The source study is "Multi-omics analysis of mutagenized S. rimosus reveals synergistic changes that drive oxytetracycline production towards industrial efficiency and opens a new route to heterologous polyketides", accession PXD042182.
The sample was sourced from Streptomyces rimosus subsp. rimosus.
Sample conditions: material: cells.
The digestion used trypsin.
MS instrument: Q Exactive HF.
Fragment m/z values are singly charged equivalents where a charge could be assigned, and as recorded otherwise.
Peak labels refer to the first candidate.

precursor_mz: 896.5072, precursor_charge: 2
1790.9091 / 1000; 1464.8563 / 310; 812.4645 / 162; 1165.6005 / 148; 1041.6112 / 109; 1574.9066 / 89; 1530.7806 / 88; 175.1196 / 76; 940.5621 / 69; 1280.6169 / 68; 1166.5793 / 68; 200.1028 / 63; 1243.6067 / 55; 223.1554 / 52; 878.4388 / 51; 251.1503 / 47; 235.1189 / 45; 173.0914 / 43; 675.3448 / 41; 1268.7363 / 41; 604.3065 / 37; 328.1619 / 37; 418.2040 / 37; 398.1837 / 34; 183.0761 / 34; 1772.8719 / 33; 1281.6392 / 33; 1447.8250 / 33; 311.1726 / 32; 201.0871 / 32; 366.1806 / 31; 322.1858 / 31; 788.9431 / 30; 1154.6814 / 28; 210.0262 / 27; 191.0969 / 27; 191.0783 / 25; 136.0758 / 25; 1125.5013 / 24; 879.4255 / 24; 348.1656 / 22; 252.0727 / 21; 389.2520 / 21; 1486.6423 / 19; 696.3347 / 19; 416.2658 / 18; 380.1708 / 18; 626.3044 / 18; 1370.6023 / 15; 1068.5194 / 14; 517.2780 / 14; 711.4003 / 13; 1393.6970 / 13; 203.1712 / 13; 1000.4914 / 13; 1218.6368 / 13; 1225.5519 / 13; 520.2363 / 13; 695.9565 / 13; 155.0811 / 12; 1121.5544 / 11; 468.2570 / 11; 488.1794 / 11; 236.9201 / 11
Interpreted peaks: y1 +R = 175.1196, y4 +AGI = 416.2658, y8 = 812.4645, y9 +K = 940.5621, y10 +T = 1041.6112, y11 +L = 1154.6814, y12 +N = 1268.7363, y14 +PV = 1464.8563, b2 +AQ = 200.1028, b3 +Q = 328.1619, y14-NH3 = 1447.8250, y15-H2O = 1574.9066, b2-NH3 = 183.0761, int(PVN) = 311.1726
Peptide call: AQQPVNLTKPVAEAGIR
Est. probability: 0.99
Modified residues: none; Chemical formula: C78H134N24O24; Theoretical neutral mass: 1791.0003 Da; Precursor mass error: -0.2 ppm; Share of listed intensity explained: 31%; Bonds covered: 9 of 16; Measured neutral mass: 1791.000 Da; Stretches of unproven order: A1-Q2, P4-V5, P10-E13, A14-I16